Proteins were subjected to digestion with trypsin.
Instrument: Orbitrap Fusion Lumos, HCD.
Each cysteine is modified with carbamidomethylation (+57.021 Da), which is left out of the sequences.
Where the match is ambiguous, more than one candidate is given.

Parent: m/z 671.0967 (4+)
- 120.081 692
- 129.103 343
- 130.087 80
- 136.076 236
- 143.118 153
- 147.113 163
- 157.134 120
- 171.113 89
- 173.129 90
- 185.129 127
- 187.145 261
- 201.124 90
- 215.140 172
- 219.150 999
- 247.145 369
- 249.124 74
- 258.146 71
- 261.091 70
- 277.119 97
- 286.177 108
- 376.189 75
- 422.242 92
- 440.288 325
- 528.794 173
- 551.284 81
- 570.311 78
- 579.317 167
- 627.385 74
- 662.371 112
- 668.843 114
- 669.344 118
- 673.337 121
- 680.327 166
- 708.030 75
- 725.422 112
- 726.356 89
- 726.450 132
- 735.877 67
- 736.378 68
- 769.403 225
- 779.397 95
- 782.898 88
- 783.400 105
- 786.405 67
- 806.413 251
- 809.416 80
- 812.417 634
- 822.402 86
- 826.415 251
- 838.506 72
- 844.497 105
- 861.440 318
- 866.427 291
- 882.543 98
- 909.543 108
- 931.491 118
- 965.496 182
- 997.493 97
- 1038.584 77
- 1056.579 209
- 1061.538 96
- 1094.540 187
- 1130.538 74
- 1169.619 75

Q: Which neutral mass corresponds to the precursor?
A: Applying (m/z − 1.00728) × 4 yields 2680.358 Da.

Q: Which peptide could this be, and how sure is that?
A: VFEAIKENVSLDNKEVSVEEFQK
Probability: 0.99
Other candidates: n/a

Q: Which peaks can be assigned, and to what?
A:
y1: 147.113
y3: 422.242
y4: 551.284
y5: 680.327
y6: 779.397
y7: 866.427
y8: 965.496
y9: 1094.540
y11^2: 668.843
y12^2: 726.356
y13^2: 782.898
y14^2: 826.415
y17^2: 997.493
y18^2: 1061.538
y18^3: 708.030
y20^3: 769.403
y21^3: 812.417
y22^3: 861.440
b2: 247.145
b3: 376.189
b8: 931.491
y1-H2O: 129.103
y1-NH3: 130.087
y2-NH3: 258.146
a2: 219.150
int(AI-CO): 157.134
int(SL-CO): 173.129
int(AI): 185.129
int(SL): 201.124
int(FE-CO): 249.124
int(FE): 277.119
int(VSV): 286.177
imm F: 120.081
y11^2 M+1: 669.344
y13^2 M+1: 783.400
Looks chimeric with: AVMEALDGLPPVK/2 at m/z 670.37, with b2 171.113, y4 440.288, y7 725.422, y8 838.506, y9 909.543, y10 1038.584, y11 1169.619